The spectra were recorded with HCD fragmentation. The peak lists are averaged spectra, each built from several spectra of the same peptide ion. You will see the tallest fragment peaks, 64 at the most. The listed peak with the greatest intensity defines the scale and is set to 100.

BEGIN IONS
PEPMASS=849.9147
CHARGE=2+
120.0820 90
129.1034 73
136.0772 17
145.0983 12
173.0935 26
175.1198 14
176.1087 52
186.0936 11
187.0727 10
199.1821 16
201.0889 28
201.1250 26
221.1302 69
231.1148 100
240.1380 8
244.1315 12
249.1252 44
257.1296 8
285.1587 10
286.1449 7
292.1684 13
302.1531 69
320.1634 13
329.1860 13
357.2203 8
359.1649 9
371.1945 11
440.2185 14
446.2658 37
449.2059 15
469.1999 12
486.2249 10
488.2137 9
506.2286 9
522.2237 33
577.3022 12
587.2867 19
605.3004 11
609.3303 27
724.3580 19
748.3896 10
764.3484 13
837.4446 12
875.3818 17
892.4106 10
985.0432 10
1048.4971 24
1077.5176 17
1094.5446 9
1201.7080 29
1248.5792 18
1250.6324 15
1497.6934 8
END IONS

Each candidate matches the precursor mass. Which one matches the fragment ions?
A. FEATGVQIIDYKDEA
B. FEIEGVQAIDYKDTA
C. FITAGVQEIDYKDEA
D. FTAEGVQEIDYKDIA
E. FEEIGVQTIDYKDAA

D
Matches among the b and y ions: 5 for A, 0 for B, 1 for C, 11 for D and 0 for E.

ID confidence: 99%
Interpreted peaks:
231.1148 → b2-H2O+
120.0820 → Imm-F
221.1302 → a2+
302.1531 → b3-H2O+
249.1252 → b2+
446.2658 → y4+
522.2237 → internal-DYKD
201.0889 → internal-AE
609.3303 → y5+
173.0935 → internal-TA
587.2867 → b6-H2O+
724.3580 → y6+
136.0772 → Imm-Y
1077.5176 → y9-NH3+
449.2059 → b4+
1250.6324 → y11+
320.1634 → b3+
292.1684 → a3+
577.3022 → a6+
244.1315 → internal-KD
145.0983 → internal-TA-CO
837.4446 → y7+
605.3004 → b6+
371.1945 → internal-QEI
187.0727 → internal-EG
486.2249 → internal-QEID
285.1587 → internal-GVQ
506.2286 → b5+
1094.5446 → y9+
359.1649 → internal-TAEG
488.2137 → b5-H2O+
357.2203 → internal-KDI
286.1449 → internal-EGV